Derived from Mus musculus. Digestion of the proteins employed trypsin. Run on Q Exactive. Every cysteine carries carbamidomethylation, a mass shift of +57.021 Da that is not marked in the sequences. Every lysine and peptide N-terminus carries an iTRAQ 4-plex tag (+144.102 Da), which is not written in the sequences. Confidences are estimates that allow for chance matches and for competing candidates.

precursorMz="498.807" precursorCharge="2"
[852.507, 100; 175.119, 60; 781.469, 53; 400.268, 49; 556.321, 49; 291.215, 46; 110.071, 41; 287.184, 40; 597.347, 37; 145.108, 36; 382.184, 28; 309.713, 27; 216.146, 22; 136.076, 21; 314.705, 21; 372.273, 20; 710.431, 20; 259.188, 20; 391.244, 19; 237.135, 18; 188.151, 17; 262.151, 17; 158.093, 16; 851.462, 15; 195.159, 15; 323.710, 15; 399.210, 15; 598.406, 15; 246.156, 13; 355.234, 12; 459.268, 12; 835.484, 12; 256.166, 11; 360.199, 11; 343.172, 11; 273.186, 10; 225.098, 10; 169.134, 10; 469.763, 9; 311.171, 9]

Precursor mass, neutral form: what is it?
995.599 Da, found by subtracting 1.00728 from the m/z and multiplying the difference by 2.

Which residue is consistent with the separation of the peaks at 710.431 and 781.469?
The gap comes to 71.038. The residue that fits is alanine (A), residue mass 71.037.

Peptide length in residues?
The peptide has 8 residues.

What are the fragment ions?
175.119 = y1; 262.151 = y2; 399.210 = y3; 597.347 = y5; 710.431 = y6; 781.469 = y7; 216.146 = b1; 287.184 = b2; 400.268 = b3; 598.406 = b5; 158.093 = y1-NH3; 382.184 = y3-NH3; 188.151 = a1; 259.188 = a2; 372.273 = a3; 225.098 = internal HS; 237.135 = internal VH; 110.071 = immonium H; 145.108 = whole tag

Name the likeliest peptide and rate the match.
{"AAIVVHSR": 0.98}